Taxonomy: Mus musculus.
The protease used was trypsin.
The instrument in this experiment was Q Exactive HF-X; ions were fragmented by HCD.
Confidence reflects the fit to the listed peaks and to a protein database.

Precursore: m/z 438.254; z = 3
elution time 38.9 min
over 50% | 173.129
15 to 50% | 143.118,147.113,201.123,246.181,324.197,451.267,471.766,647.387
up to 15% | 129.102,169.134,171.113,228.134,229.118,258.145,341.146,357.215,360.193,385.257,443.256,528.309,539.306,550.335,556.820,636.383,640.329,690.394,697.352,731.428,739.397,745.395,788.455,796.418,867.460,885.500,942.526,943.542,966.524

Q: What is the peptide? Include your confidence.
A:
  SLGLGPGEKVEVK (0.99)

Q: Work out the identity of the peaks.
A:
  129.10 y1-H2O
  143.12 internal-LG-CO
  147.11 y1
  171.11 internal-LG
  173.13 a2
  201.12 b2
  228.13 internal-GLG
  229.12 internal-VE
  246.18 y2
  258.15 b3
  341.15 internal-GPGE
  357.22 y3-H2O
  443.26 y8^2+
  471.77 y9^2+
  528.31 y10^2+
  556.82 y11^2+
  640.33 internal-PGEKVE
  731.43 y6
  788.46 y7
  885.50 y8
  942.53 y9

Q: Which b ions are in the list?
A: b2 and b3.

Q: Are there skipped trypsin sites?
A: The sequence shows 1: after K9.

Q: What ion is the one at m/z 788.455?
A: m/z 788.455 is labelled y7, which refers to the last 7 residues (GEKVEVK), charge 1+.